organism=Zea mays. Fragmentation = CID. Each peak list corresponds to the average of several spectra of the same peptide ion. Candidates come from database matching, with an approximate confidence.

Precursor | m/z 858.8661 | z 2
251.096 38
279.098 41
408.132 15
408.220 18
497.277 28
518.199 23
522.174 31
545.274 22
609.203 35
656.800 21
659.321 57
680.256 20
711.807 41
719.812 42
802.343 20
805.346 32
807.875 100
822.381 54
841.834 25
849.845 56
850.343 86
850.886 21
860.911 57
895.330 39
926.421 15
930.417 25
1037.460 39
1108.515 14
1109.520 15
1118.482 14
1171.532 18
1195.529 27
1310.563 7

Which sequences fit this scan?
DYENSANTYNHNFK
Estimated confidence: near certain, 99%

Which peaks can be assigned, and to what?
251.10 [a2], 279.10 [b2], 408.13 [b3], 408.22 [y3], 522.17 [b4], 545.27 [y4], 609.20 [b5], 659.32 [y5], 680.26 [b6], 719.81 [y12^2], 805.35 [y6-17], 822.38 [y6], 849.85 [precursor-18^2], 850.34 [precursor-17^2], 895.33 [b8], 1037.46 [y8], 1108.52 [y9], 1109.52 [y9 M+1], 1195.53 [y10]

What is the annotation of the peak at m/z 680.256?
m/z 680.256 represents b6, namely the first 6 residues (DYENSA), charge 1+.